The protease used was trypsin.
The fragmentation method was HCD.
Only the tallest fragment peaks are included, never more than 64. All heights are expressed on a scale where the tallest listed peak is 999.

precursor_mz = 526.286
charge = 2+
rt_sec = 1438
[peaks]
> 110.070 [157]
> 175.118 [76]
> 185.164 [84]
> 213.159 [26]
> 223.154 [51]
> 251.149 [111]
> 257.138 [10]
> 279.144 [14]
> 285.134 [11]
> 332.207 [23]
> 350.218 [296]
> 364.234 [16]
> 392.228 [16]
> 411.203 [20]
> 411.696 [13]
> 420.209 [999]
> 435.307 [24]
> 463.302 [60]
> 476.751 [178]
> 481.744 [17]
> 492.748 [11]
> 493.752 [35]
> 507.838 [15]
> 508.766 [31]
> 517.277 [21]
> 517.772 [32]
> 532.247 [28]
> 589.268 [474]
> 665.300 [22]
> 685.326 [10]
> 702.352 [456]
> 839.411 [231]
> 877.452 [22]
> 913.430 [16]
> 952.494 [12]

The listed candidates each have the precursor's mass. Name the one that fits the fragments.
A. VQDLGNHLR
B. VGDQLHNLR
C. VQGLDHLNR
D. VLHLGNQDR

Answer: D

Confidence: confident, 99%
Peaks accounted for:
110.070	immonium H
175.118	y1
185.164	a2
213.159	b2
223.154	internal LH-CO
251.149	internal LH
332.207	b3-H2O
350.218	b3
364.234	internal LHL
411.203	y7-H2O++
411.696	y7-NH3++
420.209	y7++
435.307	a4
463.302	b4
476.751	y8++
517.277	parent-H2O++
517.772	parent-NH3++
532.247	y4
589.268	y5
685.326	y6-NH3
702.352	y6
839.411	y7
877.452	b8
952.494	y8